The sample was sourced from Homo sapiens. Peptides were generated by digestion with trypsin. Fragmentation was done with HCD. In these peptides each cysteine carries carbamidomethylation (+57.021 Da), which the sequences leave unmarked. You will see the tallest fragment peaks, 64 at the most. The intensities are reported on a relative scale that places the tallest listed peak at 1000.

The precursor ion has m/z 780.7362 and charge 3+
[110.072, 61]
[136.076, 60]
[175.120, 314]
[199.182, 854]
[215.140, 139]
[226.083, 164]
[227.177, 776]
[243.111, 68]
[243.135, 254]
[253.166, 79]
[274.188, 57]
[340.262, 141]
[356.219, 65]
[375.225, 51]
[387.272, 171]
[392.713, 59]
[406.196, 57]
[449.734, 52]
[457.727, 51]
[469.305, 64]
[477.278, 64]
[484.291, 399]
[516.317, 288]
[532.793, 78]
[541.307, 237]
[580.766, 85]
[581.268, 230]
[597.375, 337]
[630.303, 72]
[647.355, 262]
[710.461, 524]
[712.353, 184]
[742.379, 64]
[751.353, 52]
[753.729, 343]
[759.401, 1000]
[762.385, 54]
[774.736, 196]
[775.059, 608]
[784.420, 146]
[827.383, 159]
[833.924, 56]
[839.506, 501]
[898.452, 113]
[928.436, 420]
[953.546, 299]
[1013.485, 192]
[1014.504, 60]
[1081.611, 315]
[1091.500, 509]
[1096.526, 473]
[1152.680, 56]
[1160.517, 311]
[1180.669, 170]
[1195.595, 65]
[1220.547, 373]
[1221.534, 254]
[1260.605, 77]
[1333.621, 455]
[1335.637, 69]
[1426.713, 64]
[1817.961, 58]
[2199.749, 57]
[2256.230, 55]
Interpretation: IRVDILENQVM(ox)DNHMELVR
Certainty: very strong, 99%
Modifications: oxidation on M11
Precursor mass error: +6.1 ppm
Intensity explained: 70%
Cleavages seen: 15 of 18
Precursor neutral mass: 2339.187 Da
Assigned peaks: 759.401 p-CH4SO^3; 199.182 internal IL-CO; 227.177 internal IL; 775.059 p-NH3^3; 710.461 b6; 839.506 b7; 1096.526 y9-CH4SO; 484.291 b4; 597.375 b5; 1081.611 b9; 175.120 y1; 1160.517 y9; 953.546 b8; 516.317 y4; 647.355 y5; 243.135 internal LE; 541.307 b9^2; 774.736 p-H2O^3; 1013.485 y8; 387.272 y3; 1180.669 b10; 784.420 y6; 215.140 internal LE-CO; 898.452 y7; 580.766 y9^2; 253.166 b2-NH3; 532.793 b9-NH3^2; 630.303 y10^2; 243.111 internal NQ; 356.219 internal ILE; 1195.595 y10-CH4SO; 477.278 b8^2; 110.072 H immonium; 392.713 y6^2; 274.188 y2; 1152.680 a10; 751.353 y12^2; 449.734 y7^2